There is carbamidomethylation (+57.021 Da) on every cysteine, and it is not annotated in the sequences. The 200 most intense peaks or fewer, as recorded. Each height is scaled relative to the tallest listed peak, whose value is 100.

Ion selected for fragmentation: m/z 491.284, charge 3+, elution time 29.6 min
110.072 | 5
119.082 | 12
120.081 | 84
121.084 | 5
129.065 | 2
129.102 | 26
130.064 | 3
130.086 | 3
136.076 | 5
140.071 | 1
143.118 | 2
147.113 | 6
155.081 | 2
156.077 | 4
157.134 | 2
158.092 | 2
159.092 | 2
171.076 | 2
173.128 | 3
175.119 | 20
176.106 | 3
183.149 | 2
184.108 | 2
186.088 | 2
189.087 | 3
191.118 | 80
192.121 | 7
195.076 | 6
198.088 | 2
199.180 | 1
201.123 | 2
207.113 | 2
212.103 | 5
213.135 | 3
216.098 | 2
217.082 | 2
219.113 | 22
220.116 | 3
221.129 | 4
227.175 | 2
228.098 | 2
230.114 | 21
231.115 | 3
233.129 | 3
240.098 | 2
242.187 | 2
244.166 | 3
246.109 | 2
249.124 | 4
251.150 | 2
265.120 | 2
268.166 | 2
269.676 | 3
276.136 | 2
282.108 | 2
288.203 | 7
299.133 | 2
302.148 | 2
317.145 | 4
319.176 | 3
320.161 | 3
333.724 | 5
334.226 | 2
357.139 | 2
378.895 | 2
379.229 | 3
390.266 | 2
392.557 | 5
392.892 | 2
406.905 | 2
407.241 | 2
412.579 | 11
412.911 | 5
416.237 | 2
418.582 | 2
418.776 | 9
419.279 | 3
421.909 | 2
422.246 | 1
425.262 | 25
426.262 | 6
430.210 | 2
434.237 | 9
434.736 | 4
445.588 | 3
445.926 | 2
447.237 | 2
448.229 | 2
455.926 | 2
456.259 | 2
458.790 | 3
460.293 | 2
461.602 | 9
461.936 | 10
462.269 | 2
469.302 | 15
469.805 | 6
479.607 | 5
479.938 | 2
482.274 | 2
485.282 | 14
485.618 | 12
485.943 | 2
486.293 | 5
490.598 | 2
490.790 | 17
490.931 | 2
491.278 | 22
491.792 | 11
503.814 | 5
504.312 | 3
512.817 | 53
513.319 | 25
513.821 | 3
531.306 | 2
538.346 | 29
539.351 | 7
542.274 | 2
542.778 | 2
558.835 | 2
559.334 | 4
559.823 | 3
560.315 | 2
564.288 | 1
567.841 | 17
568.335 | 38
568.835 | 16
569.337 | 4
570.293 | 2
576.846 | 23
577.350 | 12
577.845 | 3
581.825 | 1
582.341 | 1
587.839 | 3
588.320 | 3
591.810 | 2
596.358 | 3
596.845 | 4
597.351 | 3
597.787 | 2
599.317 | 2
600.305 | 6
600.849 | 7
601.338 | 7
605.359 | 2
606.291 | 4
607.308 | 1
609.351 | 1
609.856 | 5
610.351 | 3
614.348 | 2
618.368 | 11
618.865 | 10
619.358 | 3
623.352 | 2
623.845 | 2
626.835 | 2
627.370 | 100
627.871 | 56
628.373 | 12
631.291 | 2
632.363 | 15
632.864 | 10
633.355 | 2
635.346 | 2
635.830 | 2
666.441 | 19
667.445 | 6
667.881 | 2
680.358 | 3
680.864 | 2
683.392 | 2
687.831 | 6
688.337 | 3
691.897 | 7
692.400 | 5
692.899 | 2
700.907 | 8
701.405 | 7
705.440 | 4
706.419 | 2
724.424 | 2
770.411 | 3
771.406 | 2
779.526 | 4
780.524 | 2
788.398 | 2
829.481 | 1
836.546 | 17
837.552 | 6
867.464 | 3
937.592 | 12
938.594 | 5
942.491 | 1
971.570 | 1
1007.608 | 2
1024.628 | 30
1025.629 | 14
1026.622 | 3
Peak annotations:
| m/z | ion |
|---|---|
| 175.119 | y1 |
| 288.203 | y2 |
| 425.262 | y3 |
| 213.135 | y3^2 |
| 538.346 | y4 |
| 269.676 | y4^2 |
| 666.441 | y5 |
| 333.724 | y5^2 |
| 779.526 | y6 |
| 390.266 | y6^2 |
| 836.546 | y7 |
| 418.776 | y7^2 |
| 937.592 | y8 |
| 469.302 | y8^2 |
| 1024.628 | y9 |
| 512.817 | y9^2 |
| 576.846 | y10^2 |
| 627.370 | y11^2 |
| 418.582 | y11^3 |
| 700.907 | y12^2 |
| 219.113 | b2 |
| 320.161 | b3 |
| 158.092 | y1-NH3 |
| 460.293 | y8-H2O^2 |
| 1007.608 | y9-NH3 |
| 503.814 | y9-H2O^2 |
| 567.841 | y10-H2O^2 |
| 568.335 | y10-NH3^2 |
| 618.368 | y11-H2O^2 |
| 691.897 | y12-H2O^2 |
| 302.148 | b3-H2O |
| 430.210 | b4-H2O |
| 788.398 | b8-H2O |
| 191.118 | a2 |
| 485.282 | parent-H2O^3 |
| 171.076 | ST-H2O internal |
| 189.087 | ST internal |
| 198.088 | QS-H2O internal |
| 212.103 | TQ-H2O internal |
| 216.098 | QS internal |
| 221.129 | FT-CO internal |
| 228.098 | STG-H2O internal |
| 230.114 | TQ internal |
| 231.115 | FT-H2O internal |
| 242.187 | LK internal |
| 246.109 | STG internal |
| 249.124 | FT internal |
| 251.150 | LH internal |
| 299.133 | TQS-H2O internal |
| 317.145 | TQS internal |
| 110.072 | imm(H) |
| 120.081 | imm(F) |
| 121.084 | imm(F) isotope |
| 192.121 | a2 isotope |
| 220.116 | b2 isotope |
| 334.226 | y5^2 isotope |
| 419.279 | y7^2 isotope |
| 426.262 | y3 isotope |
| 469.805 | y8^2 isotope |
| 485.618 | parent-H2O^3 isotope |
| 504.312 | y9-H2O^2 isotope |
| 513.319 | y9^2 isotope |
| 513.821 | y9^2 2nd isotope |
| 539.351 | y4 isotope |
| 568.835 | y10-NH3^2 isotope |
| 569.337 | y10-NH3^2 2nd isotope |
| 577.350 | y10^2 isotope |
| 618.865 | y11-H2O^2 isotope |
| 627.871 | y11^2 isotope |
| 628.373 | y11^2 2nd isotope |
| 667.445 | y5 isotope |
| 692.400 | y12-H2O^2 isotope |
| 692.899 | y12-H2O^2 2nd isotope |
| 701.405 | y12^2 isotope |
| 780.524 | y6 isotope |
| 837.552 | y7 isotope |
| 938.594 | y8 isotope |
| 1025.629 | y9 isotope |
Best candidate: AFTQSTGLKLHIR
Reliability: 0.99
Modifications: none
Chemical formula: C66H110N20O18
Share of listed intensity explained: 69%
Order taken from the database: none

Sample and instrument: Sample conditions: run type: standard. The spectra were recorded with HCD fragmentation. Origin: chemical peptide synthesis.